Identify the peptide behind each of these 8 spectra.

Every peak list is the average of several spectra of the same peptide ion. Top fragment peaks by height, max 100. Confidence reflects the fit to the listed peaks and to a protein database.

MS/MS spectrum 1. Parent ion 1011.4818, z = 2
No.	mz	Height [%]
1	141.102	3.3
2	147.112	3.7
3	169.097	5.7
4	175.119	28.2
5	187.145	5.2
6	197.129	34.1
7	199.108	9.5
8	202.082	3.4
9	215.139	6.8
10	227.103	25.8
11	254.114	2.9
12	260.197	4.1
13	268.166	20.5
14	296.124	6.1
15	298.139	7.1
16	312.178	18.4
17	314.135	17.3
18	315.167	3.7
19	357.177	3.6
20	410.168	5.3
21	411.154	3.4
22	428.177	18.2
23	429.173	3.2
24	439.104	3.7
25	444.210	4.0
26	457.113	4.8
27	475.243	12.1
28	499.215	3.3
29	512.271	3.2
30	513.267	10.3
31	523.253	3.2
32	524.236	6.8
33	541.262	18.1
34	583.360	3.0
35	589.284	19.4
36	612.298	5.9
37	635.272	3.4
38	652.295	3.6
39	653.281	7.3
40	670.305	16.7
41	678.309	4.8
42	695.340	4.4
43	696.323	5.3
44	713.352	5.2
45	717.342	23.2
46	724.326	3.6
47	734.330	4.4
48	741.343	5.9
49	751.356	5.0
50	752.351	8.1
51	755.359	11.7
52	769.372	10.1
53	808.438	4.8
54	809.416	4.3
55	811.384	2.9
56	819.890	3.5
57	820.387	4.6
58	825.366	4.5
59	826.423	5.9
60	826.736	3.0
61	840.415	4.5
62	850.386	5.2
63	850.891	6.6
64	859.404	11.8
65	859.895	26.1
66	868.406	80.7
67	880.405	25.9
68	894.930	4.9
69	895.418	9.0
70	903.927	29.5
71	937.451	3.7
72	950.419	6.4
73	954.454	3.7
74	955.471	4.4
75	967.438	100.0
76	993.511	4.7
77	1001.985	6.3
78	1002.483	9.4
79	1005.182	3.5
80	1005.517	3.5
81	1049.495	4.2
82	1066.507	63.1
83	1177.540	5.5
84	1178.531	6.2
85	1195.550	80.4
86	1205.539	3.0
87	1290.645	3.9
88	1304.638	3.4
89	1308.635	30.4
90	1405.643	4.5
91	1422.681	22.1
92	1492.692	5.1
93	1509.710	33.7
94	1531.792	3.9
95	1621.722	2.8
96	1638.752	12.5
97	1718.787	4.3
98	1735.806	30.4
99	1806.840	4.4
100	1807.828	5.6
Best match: LTAPESN(deam)LEVSYQNYHR
Confidence: 0.99
Intensity explained: 54%
Protein's organism: Escherichia coli
Stretches of unproven order: L1-T2, A3-E5, S6-N7
Assigned peaks: y1 = 175.119, y2 = 312.178, y3 = 475.243, y4 = 589.284, y5 = 717.342, y6 = 880.405, y7 = 967.438, y8 = 1066.507, y9 = 1195.550, y10 = 1308.635, y15 = 1807.828, b2 = 215.139, b5 = 512.271, y7-17 = 950.419, y9-18 = 1177.540, y9-17 = 1178.531, y11-18 = 1405.643, y12-18 = 1492.692, y13-18 = 1621.722, y14-18 = 1718.787, y14-18^2 = 859.895, y15-18^2 = 895.418, b2-18 = 197.129, b3-18 = 268.166, b7-18 = 696.323, a2 = 187.145, parent-18^2 = 1002.483, int(AP-28) = 141.102, int(AP) = 169.097, int(PE-28) = 199.108, int(PE) = 227.103, int(PES-18) = 296.124, int(APE) = 298.139, int(PES) = 314.135

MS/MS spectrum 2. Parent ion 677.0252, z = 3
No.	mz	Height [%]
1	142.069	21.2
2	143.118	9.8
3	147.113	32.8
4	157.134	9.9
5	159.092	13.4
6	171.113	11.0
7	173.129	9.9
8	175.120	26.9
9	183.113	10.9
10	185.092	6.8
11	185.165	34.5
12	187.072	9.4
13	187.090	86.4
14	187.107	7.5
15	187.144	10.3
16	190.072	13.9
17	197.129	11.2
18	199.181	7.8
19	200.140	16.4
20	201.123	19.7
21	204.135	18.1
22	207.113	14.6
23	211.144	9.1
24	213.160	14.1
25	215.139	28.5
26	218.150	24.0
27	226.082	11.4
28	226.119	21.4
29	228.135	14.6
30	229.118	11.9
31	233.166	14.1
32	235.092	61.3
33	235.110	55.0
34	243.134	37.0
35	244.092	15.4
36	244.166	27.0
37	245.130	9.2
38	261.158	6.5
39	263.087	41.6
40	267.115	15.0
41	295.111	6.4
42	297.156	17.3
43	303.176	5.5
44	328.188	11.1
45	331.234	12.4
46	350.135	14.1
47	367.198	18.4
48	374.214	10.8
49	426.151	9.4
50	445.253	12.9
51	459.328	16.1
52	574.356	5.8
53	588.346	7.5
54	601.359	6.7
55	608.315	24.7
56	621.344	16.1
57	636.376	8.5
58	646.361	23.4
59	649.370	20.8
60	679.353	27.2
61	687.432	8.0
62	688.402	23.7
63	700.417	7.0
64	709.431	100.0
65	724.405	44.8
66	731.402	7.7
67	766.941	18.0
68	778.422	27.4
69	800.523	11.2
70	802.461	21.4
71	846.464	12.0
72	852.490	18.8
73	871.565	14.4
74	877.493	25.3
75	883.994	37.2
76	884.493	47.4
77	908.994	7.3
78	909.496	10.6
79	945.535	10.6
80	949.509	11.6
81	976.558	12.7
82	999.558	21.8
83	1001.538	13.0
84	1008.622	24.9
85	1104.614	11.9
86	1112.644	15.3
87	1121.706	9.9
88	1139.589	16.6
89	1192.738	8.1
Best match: MMYADPQALHALLDKLAK
Confidence: 0.99
Intensity explained: 35%
Protein's organism: Escherichia coli
Stretches of unproven order: P6-Q7
Assigned peaks: y1 = 147.113, y2 = 218.150, y3 = 331.234, y4 = 459.328, y5 = 574.356, y6 = 687.432, y7 = 800.523, y8 = 871.565, y9 = 1008.622, y10 = 1121.706, y11 = 1192.738, y13^2 = 709.431, y14^2 = 766.941, y15^2 = 802.461, y16^2 = 883.994, y17^2 = 949.509, b2 = 263.087, b3 = 426.151, y2-18 = 200.140, y2-17 = 201.123, y13-18^2 = 700.417, a2 = 235.092, int(PQA) = 297.156, int(YAD) = 350.135, y16^2+i = 884.493

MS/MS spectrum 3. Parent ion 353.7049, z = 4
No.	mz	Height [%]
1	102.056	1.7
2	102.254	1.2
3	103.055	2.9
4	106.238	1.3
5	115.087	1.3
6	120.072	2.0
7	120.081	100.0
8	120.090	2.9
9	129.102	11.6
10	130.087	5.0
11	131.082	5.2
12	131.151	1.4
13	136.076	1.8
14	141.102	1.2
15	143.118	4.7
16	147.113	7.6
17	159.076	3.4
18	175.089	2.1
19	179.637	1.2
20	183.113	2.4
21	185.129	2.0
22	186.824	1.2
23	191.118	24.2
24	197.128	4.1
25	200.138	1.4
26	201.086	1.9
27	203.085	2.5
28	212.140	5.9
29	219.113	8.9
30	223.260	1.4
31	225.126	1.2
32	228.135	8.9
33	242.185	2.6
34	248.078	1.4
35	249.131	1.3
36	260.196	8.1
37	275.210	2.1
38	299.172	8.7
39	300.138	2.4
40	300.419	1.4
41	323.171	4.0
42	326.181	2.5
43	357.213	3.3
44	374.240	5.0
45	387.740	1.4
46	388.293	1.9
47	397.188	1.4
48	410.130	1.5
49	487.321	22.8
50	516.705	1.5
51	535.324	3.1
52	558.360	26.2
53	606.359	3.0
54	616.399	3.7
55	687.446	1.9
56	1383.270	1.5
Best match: MAPPQISAEVLKK
Confidence: 0.90
Intensity explained: 13%
Protein's organism: Escherichia coli
Stretches of unproven order: M1-A2, Q5-I6, E9-V10
Assigned peaks: y1 = 147.113, y2 = 275.210, y3 = 388.293, y5 = 616.399, y6 = 687.446, y7^2 = 387.740, b2 = 203.085, b3 = 300.138, b4 = 397.188, y1-18 = 129.102, y1-17 = 130.087, a2 = 175.089, imm E = 102.056

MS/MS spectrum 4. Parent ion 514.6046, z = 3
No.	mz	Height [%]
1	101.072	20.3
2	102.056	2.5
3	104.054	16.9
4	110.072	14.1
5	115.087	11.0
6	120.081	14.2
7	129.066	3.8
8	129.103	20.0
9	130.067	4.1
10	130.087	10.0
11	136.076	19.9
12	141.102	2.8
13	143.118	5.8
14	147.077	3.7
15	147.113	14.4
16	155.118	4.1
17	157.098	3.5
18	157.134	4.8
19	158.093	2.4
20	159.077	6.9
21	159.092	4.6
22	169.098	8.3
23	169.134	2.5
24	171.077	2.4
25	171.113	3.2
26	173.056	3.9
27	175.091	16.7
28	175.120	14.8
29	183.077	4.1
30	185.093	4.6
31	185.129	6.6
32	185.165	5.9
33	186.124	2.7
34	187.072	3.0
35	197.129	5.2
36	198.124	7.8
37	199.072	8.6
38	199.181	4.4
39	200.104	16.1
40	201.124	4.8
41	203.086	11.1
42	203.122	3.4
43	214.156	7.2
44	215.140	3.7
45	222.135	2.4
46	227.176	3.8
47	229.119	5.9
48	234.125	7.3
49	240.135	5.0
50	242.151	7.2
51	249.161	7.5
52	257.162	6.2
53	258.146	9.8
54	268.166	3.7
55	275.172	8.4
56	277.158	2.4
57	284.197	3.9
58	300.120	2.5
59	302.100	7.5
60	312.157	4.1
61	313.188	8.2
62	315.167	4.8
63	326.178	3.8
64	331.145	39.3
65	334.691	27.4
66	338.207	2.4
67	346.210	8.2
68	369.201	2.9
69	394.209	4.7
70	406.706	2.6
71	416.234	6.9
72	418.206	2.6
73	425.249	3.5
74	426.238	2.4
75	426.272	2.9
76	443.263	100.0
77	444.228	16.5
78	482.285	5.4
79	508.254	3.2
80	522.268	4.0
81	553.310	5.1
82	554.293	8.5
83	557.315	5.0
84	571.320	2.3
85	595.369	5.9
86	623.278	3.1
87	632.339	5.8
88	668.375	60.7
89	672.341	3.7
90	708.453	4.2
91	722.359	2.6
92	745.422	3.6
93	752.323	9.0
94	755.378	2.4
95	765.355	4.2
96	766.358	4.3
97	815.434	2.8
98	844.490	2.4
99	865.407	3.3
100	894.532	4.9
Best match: MAQILDTTPQPAQK
Confidence: 0.99
Intensity explained: 62%
Stretches of unproven order: M1-A2
Assigned peaks: y1 = 147.113, y2 = 275.172, y3 = 346.210, y4 = 443.263, y4^2 = 222.135, y5 = 571.320, y6 = 668.375, y6^2 = 334.691, b2 = 203.086, b3 = 331.145, b4 = 444.228, b5 = 557.315, b6 = 672.341, y1-18 = 129.103, y1-17 = 130.087, y2-18 = 257.162, y2-17 = 258.146, y4-18 = 425.249, y4-17 = 426.238, y5-17 = 554.293, y6-17^2 = 326.178, b7-18 = 755.378, a2 = 175.091, a4 = 416.234, int(PA-28) = 141.102, int(PA) = 169.098, int(IL-28) = 199.181, int(AQ) = 200.104, int(LD-28) = 201.124, int(QI-28) = 214.156, int(IL) = 227.176, int(LD) = 229.119, int(QI) = 242.151, int(AQI) = 313.188, int(PQPA) = 394.209, int(AQIL) = 426.272, int(PQPAQ) = 522.268, imm Q = 101.072, imm M = 104.054

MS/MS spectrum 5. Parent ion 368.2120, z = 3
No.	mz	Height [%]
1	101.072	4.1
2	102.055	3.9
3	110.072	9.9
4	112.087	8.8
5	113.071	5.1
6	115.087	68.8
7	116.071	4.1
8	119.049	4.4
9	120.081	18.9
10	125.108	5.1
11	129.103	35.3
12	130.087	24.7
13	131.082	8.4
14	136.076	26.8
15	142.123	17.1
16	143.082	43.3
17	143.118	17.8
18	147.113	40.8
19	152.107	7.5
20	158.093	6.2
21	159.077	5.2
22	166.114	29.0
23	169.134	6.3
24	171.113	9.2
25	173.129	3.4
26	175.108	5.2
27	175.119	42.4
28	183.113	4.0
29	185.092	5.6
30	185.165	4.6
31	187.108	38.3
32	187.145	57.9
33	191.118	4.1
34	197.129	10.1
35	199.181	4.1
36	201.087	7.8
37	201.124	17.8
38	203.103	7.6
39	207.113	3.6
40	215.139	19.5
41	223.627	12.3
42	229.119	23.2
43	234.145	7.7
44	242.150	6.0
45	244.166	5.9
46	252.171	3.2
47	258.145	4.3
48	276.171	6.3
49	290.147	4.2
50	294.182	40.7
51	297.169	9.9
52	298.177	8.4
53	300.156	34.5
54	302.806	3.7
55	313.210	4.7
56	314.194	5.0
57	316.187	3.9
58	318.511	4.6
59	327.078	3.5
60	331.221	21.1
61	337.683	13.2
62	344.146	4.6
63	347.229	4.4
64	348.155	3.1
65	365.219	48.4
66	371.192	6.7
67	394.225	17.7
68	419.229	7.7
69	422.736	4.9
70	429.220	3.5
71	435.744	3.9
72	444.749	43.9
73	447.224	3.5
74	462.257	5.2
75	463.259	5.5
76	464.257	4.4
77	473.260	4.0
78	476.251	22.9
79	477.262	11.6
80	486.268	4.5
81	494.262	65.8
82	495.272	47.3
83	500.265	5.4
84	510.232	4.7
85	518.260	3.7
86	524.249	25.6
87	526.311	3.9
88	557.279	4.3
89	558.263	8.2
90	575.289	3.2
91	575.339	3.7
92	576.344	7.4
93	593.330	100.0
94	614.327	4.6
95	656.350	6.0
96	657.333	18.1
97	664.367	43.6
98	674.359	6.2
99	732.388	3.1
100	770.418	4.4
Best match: LTTIVEDRR
Confidence: 0.99
Intensity explained: 29%
Stretches of unproven order: none
Assigned peaks: y1 = 175.119, y2 = 331.221, y2^2 = 166.114, y3^2 = 223.627, y4 = 575.289, y5 = 674.359, y5^2 = 337.683, y6^2 = 394.225, y7^2 = 444.749, y8^2 = 495.272, b2 = 215.139, b3 = 316.187, y1-17 = 158.093, y2-18 = 313.210, y2-17 = 314.194, y3-17 = 429.220, y4-18 = 557.279, y4-17 = 558.263, y5-18 = 656.350, y5-17 = 657.333, y6-17 = 770.418, y7-18^2 = 435.744, y8-18^2 = 486.268, b2-18 = 197.129, b3-18 = 298.177, a2 = 187.145, int(VED) = 344.146, imm E = 102.055, imm R-17 = 112.087

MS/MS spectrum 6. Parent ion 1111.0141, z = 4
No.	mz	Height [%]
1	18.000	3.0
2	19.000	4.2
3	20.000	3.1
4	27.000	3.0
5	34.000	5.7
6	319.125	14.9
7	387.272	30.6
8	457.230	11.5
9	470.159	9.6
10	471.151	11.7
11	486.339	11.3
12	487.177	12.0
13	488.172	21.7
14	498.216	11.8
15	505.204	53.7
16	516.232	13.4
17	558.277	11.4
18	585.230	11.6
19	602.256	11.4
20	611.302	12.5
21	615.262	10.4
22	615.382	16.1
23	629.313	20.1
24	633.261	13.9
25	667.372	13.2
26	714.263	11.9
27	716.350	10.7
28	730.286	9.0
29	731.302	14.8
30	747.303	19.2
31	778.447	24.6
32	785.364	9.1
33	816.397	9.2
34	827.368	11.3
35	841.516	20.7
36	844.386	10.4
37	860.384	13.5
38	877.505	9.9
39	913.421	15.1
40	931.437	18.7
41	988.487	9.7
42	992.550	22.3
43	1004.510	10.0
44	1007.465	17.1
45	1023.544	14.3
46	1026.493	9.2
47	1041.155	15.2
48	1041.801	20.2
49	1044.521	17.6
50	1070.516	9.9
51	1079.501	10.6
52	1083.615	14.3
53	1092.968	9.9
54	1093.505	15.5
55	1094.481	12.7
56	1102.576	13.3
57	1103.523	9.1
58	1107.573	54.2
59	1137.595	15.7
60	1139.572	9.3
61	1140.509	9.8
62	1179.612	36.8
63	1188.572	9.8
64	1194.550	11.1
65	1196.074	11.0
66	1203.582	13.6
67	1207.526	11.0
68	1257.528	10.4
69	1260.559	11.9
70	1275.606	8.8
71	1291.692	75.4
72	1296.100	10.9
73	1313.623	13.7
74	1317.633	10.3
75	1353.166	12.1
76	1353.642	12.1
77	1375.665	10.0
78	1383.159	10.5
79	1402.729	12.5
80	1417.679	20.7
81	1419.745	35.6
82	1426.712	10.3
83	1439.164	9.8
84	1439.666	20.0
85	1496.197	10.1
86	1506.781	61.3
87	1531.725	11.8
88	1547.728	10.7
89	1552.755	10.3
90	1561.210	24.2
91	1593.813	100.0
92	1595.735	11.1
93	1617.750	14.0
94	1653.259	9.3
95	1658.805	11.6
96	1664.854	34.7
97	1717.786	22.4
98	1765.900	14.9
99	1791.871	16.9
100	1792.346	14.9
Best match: LMNNEEISEEAQHEMAAEAGINPVRIDEIAEFLNQWGNE
Confidence: 0.90
Intensity explained: 27%
Protein's organism: Escherichia coli
Stretches of unproven order: L1-E5, S8-A11, Q12-G20, I21-I26, D27-E28, G37-E39
Assigned peaks: y3 = 319.125, y4 = 505.204, y5 = 633.261, y6 = 747.303, y7 = 860.384, y8 = 1007.465, y10 = 1207.526, b5 = 602.256, b6 = 731.302, b7 = 844.386, b11 = 1260.559, b20^2 = 1092.968, b26^2 = 1439.164, b28^2 = 1561.210, b28^3 = 1041.155, b29^2 = 1617.750, b30^2 = 1653.259, b31^2 = 1717.786, b32^3 = 1194.550, y4-17 = 488.172, y5-18 = 615.262, y6-17 = 730.286, b5-17 = 585.230, b6-17 = 714.263, b7-17 = 827.368, b8-18 = 913.421, b21-18^2 = 1140.509, a7 = 816.397, int(NNEE) = 487.177, b26^2+i = 1439.666

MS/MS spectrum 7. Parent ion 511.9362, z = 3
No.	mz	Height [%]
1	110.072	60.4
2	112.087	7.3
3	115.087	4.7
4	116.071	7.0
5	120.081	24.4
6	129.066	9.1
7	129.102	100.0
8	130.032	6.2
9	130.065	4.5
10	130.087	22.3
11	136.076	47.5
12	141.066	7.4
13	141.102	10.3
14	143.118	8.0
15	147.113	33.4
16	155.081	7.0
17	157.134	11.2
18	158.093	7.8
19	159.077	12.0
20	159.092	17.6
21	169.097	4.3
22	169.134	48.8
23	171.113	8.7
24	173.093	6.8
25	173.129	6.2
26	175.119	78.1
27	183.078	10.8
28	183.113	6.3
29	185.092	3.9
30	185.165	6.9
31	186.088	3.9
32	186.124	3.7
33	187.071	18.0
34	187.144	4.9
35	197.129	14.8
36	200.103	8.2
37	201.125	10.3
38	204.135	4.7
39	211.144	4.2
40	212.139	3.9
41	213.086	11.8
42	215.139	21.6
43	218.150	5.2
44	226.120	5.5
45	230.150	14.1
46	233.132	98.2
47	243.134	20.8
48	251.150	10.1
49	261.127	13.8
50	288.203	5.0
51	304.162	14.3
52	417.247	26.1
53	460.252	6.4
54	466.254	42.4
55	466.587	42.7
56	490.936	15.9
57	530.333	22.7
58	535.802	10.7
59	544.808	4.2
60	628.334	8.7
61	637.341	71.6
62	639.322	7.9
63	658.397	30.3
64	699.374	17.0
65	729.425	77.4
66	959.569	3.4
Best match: M(ox)IGEETKAQILER
Confidence: 0.99
Intensity explained: 38%
Protein's organism: Escherichia coli
Stretches of unproven order: M1-I2, G3-K7
Assigned peaks: y1 = 175.119, y2 = 304.162, y3 = 417.247, y4 = 530.333, y5 = 658.397, y6 = 729.425, y11^2 = 637.341, b2 = 261.127, y1-17 = 158.093, y9-17^2 = 535.802, y11-18^2 = 628.334, b2-64 = 197.129, a2 = 233.132, imm R-17 = 112.087

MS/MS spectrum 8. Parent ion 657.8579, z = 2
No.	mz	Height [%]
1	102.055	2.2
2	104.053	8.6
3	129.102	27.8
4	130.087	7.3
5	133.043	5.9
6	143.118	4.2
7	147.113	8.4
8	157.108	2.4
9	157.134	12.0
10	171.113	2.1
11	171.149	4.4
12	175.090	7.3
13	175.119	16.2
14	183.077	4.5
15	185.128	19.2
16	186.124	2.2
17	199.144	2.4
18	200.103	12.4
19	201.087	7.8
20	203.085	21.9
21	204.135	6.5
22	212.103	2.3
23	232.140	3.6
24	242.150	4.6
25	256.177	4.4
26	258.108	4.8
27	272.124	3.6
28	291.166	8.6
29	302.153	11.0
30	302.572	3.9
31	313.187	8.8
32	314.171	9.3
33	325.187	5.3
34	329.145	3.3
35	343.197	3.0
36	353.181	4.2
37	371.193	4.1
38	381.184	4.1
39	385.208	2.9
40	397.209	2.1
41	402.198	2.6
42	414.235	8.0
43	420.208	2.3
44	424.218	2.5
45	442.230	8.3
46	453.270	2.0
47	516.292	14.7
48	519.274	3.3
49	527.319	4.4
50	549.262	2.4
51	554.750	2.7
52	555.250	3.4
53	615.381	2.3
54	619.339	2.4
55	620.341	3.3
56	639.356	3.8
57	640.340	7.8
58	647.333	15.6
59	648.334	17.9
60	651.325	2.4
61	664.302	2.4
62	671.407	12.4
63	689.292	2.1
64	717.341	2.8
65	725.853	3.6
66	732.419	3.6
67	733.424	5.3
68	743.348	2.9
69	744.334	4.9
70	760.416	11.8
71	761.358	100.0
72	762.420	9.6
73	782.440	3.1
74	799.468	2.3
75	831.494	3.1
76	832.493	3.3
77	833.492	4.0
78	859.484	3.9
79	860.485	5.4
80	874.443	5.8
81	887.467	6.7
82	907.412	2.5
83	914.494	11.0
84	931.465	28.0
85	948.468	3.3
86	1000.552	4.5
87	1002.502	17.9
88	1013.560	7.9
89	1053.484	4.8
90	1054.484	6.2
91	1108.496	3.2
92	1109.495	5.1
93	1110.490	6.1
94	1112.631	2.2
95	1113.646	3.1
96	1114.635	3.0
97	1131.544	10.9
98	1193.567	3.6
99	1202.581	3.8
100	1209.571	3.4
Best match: MAVVDQPNTVIK
Confidence: 0.90
Intensity explained: 18%
Stretches of unproven order: M1-A2, P7-I11
Assigned peaks: y1 = 147.113, y6 = 671.407, y7 = 799.468, y8 = 914.494, y9 = 1013.560, y10 = 1112.631, b2 = 203.085, b3 = 302.153, y1-18 = 129.102, y1-17 = 130.087, y7-17 = 782.440, a2 = 175.090, imm M = 104.053

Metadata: The specimen is from Escherichia coli. Note that fragmentation was by HCD.